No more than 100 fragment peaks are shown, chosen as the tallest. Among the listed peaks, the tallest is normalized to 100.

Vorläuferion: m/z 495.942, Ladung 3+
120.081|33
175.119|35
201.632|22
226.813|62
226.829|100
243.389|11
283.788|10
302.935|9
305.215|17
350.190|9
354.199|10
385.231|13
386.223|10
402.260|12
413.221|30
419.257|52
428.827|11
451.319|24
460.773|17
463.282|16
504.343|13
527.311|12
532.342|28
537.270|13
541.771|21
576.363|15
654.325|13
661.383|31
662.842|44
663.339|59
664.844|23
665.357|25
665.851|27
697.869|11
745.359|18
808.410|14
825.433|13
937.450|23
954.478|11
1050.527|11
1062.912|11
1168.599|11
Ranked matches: {"(tmtpro)-NIEFFEARR": "very strong, 98%"}
Modified residues: a TMTpro tag on the N-terminus; Explained intensity: 39%; Cleavages seen: 5 of 8; Neutral mass: 1484.804 Da; Order not fixed by the main ion series: F4-E6, A7-R8
Assignments: 120.081 imm(F); 175.119 y1; 201.632 y3++; 305.215 cleaved tag; 385.231 y3-NH3; 402.260 y3; 413.221 y6++; 419.257 b1; 504.343 a2; 532.342 b2; 537.270 int. IEFF; 661.383 b3; 808.410 y6-NH3; 825.433 y6; 937.450 y7-NH3; 954.478 y7; 1050.527 y8-NH3

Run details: Enzyme used for proteolysis: trypsin. Measured on Orbitrap Fusion Lumos.